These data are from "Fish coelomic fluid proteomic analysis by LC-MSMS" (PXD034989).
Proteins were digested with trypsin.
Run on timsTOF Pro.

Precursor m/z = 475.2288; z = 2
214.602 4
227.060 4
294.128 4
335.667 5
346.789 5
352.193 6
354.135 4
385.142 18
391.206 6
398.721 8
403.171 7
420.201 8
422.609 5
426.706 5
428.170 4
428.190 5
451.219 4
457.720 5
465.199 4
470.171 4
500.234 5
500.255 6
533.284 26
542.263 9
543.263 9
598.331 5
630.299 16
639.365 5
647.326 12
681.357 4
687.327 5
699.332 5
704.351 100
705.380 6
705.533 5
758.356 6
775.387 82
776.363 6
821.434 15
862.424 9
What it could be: {"SSAGNLNMR": "almost certain, 99%"}
Elemental formula: C36H64N14O14S | Monoisotopic mass: 948.4447 Da | Intensity explained: 60% | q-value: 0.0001 | Observed mass: 948.443 Da
Fragment ions:
ion	m/z
y6	704.351
y7	775.387
y4	533.284
y5-NH3	630.299
y5	647.326
y8	862.424
y3	420.201
y3-NH3	403.171
y7-NH3	758.356
y6-NH3	687.327